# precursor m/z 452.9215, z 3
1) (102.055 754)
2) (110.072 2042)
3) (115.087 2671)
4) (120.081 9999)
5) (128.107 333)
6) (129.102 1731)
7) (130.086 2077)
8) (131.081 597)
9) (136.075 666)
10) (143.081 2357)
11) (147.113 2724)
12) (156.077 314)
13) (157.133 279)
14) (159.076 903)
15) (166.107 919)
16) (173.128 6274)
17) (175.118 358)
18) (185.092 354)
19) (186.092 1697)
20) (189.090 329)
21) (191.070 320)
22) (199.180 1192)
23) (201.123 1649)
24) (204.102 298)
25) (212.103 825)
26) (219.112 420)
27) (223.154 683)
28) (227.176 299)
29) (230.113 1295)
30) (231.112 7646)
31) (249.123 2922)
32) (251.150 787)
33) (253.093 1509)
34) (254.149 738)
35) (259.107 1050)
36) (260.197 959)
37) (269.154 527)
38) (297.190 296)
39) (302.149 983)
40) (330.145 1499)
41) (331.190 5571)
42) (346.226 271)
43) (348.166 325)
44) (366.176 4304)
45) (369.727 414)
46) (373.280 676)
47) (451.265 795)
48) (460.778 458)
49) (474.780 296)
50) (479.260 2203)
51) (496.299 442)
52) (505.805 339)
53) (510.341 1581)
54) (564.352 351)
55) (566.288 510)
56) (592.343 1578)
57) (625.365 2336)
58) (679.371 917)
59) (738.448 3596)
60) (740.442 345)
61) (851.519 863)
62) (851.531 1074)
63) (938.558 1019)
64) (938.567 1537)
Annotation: {"y1": 147.113, "y2": 260.197, "y3": 373.280, "y4": 510.341, "y5": 625.365, "y6": 738.448, "y6^2+": 369.727, "y7": 851.531, "y8": 938.567, "y1-H2O": 129.102, "y1-NH3": 130.086, "y8-H2O^2+": 460.778, "y9-H2O^2+": 496.299, "b2-H2O": 259.107, "b3-H2O": 330.145, "a1": 102.055, "a2": 249.123, "int AAS-H2O": 212.103, "int AAS": 230.113, "int LDH": 366.176, "int LLDH": 479.260, "H immonium": 110.072, "F immonium": 120.081}
Plausible peptides:
* EFAASLLDHILK - near certain, 99%
Modified residues: none; Mass error: -1.6 ppm; Intensity explained: 49%; Source protein: TBP-associated factor 6 (DASC09_027080, A0AAV5QMJ1); Residues: 356-367

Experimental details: The material is from Saccharomycopsis capsularis. Conditions of this sample: strain: CBS5638; material: cells; time: 3 days (vegetative growth); medium: YPD agar. Cleaved with trypsin. What were the spectra measured on? Q Exactive. Processing: isotope clusters collapsed and converted to charge 1; other peaks left as measured.